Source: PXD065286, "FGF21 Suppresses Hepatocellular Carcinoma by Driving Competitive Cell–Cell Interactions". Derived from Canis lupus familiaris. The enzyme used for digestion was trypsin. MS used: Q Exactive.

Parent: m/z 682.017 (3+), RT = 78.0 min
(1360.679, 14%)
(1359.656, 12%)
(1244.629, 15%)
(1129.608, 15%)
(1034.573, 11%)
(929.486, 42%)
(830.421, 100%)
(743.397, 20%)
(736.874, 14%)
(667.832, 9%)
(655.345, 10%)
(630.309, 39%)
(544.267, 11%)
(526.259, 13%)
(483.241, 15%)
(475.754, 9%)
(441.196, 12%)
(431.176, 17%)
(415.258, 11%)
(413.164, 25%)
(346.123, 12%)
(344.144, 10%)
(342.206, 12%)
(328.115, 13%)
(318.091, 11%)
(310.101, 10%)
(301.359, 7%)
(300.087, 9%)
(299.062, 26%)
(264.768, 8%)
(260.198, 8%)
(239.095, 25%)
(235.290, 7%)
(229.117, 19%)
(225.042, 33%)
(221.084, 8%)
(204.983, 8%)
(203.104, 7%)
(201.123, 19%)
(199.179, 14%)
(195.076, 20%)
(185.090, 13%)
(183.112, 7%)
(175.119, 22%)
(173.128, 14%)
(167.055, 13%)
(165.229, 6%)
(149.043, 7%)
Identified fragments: 175.119 -> y1, 483.241 -> y4, 630.309 -> y5, 743.397 -> y6, 830.421 -> y7, 929.486 -> y8, 1129.608 -> y10, 1244.629 -> y11, 1359.656 -> y12, 736.874 -> y13^2, 346.123 -> b3, 328.115 -> b3-H2O, 441.196 -> b4-H2O, 203.104 -> a2, 173.128 -> int SL-CO, 183.112 -> int SL-H2O, 201.123 -> int SL, 229.117 -> int DL, 318.091 -> int DDS, 344.144 -> int LDD, 431.176 -> int LDDS
Possible identities:
1) ETDLLLDDSLVSLFGNHR: confident, 99%
Formula: C89H142N24O31 | Calculated mass: 2043.0273 Da | Bonds covered: 11 of 17 | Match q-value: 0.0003 | Residues whose order the peaks leave open: E1-D3, S9-L10, G15-H17